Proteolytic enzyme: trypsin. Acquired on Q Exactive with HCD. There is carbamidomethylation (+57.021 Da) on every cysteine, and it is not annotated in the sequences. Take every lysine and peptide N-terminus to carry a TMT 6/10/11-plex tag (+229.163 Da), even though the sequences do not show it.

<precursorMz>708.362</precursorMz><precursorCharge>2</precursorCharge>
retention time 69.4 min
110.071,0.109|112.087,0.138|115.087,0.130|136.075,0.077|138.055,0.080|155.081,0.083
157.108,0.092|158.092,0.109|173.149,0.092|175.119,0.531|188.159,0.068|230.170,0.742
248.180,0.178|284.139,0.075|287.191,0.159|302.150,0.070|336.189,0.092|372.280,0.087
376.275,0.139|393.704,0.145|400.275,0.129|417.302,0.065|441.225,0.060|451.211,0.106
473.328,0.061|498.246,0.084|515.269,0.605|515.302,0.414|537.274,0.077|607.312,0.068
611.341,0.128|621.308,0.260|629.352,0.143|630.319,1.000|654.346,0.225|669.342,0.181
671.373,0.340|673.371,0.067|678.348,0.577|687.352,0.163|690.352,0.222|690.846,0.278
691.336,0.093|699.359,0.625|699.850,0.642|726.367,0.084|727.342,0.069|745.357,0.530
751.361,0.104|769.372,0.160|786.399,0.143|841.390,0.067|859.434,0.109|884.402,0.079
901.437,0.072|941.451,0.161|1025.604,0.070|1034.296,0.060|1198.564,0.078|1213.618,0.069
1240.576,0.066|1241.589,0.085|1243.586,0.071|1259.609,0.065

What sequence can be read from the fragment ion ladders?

Converting the precursor at m/z 708.362 (2+) to neutral mass gives 1414.709 Da.

From a start of water plus a proton (19.018), the y ions read from the C-terminal end:
y1 175.119: +156.101 = R
y ion 515.269: +340.150 = unidentified residues
y ion 671.373: +156.104 = R
y ion 786.399: +115.026 = D
Spacing between the final y ion and MH+: 629.32 = unidentified residues

b-ion ladder, read starting at the N-terminus, from a single proton (1.007):
b1 287.191: +286.184 = G with the terminal +229.16
b2 400.275: +113.084 = L/I
b3 515.302: +115.027 = D
b5 745.357: +230.055 = maybe D + D

Given the precursor mass, the b ion at 515.302 and the y ion at 786.399 break bonds that are 115.02 apart: D

So far the sequence reads GLDDDR(340.150 Da)R, with masses in place of the unread parts. I and L are not distinguished.

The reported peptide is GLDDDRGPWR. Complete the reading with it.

340.150: GPW, 340.154 by calculation
Its calculated mass is 1414.716 Da, and the precursor gives 1414.709.

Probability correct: 99%
Assigned peaks: Imm-R-17 (112.087), internal GP (155.081), y1-18 (157.108), y1-17 (158.092), y1 (175.119), intact tag (230.170), internal PW (284.139), b1 (287.191), y5^2 (336.189), a2 (372.280), y6^2 (393.704), b2 (400.275), y3-17 (441.225), y4-17 (498.246), y4 (515.269), b3 (515.302), b9^2 (621.308), y5-17 (654.346), y5 (671.373), prec-18^2 (699.359), prec-17^2 (699.850), b5-18 (727.342), b5 (745.357), y6-17 (769.372), y6 (786.399), y7-17 (884.402), b7-17 (941.451)